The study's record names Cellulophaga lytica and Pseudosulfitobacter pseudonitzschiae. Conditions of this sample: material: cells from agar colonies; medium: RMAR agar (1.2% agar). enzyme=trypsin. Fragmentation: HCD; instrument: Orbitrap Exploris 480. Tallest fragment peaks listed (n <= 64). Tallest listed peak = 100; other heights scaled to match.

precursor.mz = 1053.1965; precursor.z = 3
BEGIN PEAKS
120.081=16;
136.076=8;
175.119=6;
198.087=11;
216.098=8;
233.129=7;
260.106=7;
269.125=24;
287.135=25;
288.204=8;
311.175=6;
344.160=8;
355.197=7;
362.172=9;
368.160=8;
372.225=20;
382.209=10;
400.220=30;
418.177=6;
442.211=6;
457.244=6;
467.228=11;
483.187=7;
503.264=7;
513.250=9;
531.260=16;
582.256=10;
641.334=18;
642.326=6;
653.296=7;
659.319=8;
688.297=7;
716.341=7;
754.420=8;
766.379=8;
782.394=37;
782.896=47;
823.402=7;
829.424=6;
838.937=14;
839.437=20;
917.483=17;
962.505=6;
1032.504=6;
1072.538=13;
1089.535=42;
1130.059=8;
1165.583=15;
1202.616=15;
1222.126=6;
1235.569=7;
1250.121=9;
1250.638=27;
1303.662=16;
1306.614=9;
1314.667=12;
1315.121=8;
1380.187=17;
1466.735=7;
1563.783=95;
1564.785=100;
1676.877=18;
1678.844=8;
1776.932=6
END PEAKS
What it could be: {"GASALMQGLADGYFVLPYTIGDYLSHEIR": "near certain, 99%"}
Mods: none; Precursor mass error: +2.7 ppm; Intensity explained: 78%; Bond coverage: 20 of 28; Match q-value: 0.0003; From protein: succinate dehydrogenase (Celly_1407, F0RHX0); Organism: Cellulophaga lytica; Precursor neutral mass: 3156.568 Da; Peptide ends: one end was not made by the enzyme; Order not fixed by the main ion series: G1-S3, A10-Y13, F14-V15, S25-E27
Peak annotations: 1564.785 -> y13 iso1 | 1563.783 -> y13 | 782.896 -> y13++ iso1 | 1089.535 -> y9 | 782.394 -> y13++ | 400.220 -> b5 | 287.135 -> b4 | 269.125 -> b4-H2O | 839.437 -> y14++ iso1 | 372.225 -> a5 | 641.334 -> y5 | 1676.877 -> y14 | 917.483 -> y7 | 531.260 -> b6 | 1303.662 -> y11 | 120.081 -> F immonium | 1202.616 -> y10 | 838.937 -> y14++ | 467.228 -> int(GYFV) | 198.087 -> b3-H2O | 382.209 -> b5-H2O | 1250.121 -> y22++ | 513.250 -> b6-H2O | 362.172 -> int(PYT) | 288.204 -> y2 | 216.098 -> b3 | 344.160 -> int(PYT-H2O) | 368.160 -> int(GYF) | 659.319 -> b7 | 136.076 -> Y immonium | 754.420 -> y6 | 483.187 -> int(DGYF) | 716.341 -> b8 | 260.106 -> int(MQ) | 1466.735 -> y12 | 1235.569 -> b13 | 503.264 -> a6 | 829.424 -> b9 | 1032.504 -> y8 | 175.119 -> y1